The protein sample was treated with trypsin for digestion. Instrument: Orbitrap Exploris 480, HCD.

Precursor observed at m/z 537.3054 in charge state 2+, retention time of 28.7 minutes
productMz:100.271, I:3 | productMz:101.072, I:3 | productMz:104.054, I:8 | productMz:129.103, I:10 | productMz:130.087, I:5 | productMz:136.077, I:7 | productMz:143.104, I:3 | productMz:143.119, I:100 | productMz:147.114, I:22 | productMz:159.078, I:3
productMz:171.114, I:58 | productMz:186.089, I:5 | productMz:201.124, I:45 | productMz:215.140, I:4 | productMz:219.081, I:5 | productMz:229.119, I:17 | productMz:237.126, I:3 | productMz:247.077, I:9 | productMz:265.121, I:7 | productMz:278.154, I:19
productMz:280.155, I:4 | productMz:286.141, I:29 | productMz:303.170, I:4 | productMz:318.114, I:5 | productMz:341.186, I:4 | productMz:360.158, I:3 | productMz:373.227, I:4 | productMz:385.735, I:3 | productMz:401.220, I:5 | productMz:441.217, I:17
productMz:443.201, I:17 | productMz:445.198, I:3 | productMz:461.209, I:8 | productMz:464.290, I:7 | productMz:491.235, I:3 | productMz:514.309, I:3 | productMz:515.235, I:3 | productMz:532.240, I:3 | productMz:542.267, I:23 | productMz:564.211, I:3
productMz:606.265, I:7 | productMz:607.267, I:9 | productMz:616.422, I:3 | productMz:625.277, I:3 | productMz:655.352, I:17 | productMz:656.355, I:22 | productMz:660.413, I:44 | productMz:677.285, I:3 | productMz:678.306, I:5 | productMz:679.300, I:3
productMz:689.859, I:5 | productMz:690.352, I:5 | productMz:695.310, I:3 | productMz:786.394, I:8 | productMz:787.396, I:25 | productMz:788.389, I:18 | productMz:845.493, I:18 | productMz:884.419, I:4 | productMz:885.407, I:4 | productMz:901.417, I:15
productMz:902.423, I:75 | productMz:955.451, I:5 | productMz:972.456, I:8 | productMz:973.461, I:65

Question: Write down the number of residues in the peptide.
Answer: Peptide length = 10 residues.

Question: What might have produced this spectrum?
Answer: DLGQPVGFIK
Conf.: 98%

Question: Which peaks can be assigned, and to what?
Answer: a2 = 201.124, y6 = 660.413, b3 = 286.141, y1 = 147.114, y8 = 845.493, b2 = 229.119, y1-H2O = 129.103, y4 = 464.290, int(PVGF) = 401.220, y1-NH3 = 130.087, int(PVGFI) = 514.309, imm(Q) = 101.072
Another precursor seems to contribute: VADMLTYMK (2+, m/z 536.27): b2 = 171.114, y2 = 278.154, y3 = 441.217, y4 = 542.267, y5 = 655.352, y6 = 786.394, y7 = 901.417, y8 = 972.456